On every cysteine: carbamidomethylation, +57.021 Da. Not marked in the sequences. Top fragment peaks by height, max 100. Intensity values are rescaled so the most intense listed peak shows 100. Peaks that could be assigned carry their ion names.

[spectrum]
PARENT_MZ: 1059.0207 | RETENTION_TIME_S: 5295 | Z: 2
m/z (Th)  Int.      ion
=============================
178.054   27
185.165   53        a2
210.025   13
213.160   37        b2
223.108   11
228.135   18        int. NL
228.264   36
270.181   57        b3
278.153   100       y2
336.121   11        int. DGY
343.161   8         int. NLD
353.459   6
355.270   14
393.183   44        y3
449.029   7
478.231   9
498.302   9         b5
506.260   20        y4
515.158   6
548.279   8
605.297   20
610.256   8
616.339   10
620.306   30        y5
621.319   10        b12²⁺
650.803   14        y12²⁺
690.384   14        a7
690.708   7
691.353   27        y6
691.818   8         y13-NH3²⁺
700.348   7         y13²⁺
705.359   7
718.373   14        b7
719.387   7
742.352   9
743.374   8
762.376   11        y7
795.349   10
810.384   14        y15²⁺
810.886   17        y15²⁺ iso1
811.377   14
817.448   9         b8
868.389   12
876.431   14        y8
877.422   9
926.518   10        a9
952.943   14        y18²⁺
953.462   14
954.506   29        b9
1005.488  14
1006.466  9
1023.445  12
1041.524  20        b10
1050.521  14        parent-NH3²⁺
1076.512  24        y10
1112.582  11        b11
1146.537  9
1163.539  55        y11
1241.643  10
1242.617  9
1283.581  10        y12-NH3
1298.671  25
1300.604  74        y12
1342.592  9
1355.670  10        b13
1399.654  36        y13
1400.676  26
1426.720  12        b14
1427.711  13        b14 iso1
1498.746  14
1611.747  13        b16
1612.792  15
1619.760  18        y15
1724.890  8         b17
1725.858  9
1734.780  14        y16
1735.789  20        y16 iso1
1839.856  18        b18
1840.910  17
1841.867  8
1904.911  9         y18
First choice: LVGLDGYVHSAENAANLDMK (99%)
Molecular formula: C91H145N25O31S; Theoretical neutral mass: 2116.0259 Da; Mass error: +0.4 ppm; Bonds covered: 16 of 19; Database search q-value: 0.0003

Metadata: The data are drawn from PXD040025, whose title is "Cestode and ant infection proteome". The analysed material came from Temnothorax nylanderi. The study asks how the cestode Anomotaenia brevis changes its ant intermediate host Temnothorax nylanderi, which lives longer and changes behaviour and colour when infected. Haemolymph proteomes of infected ants and uninfected ants were compared to find parasite-secreted proteins and shifts in host proteins. The proteins were cleaved with trypsin. Fragmentation: HCD; instrument: Q Exactive HF.